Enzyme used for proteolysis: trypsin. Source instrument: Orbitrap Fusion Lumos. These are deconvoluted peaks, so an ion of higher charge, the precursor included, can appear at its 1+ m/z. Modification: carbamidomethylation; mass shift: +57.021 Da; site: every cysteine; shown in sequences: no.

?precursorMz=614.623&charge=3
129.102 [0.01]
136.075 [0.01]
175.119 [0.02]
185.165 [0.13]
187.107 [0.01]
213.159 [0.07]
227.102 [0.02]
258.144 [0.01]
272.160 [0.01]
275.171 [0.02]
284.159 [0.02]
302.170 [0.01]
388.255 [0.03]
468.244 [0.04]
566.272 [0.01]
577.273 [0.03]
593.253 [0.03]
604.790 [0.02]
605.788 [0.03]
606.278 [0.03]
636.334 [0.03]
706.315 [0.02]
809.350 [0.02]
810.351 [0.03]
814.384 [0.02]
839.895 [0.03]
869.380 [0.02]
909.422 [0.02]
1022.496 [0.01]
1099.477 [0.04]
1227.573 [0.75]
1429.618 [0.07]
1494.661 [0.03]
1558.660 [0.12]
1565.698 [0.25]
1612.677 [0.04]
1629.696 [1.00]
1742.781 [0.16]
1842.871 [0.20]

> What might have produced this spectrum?
VLAEM(ox)REQYEAMAER
Conf.: secure

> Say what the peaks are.
y1 at 175.119; y5 at 577.273; y6 at 706.315; y7 at 869.380; y11 at 1429.618; y12 at 1558.660; y13 at 1629.696; y14 at 1742.781; b2 at 213.159; y12-CH4SO at 1494.661; y13-CH4SO at 1565.698; y13-NH3 at 1612.677; a2 at 185.165; imm(Y) at 136.075

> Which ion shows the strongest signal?
The peak at m/z 1629.696 comes from y13, that is, the last 13 residues (AEMREQYEAMAER), charge 1+.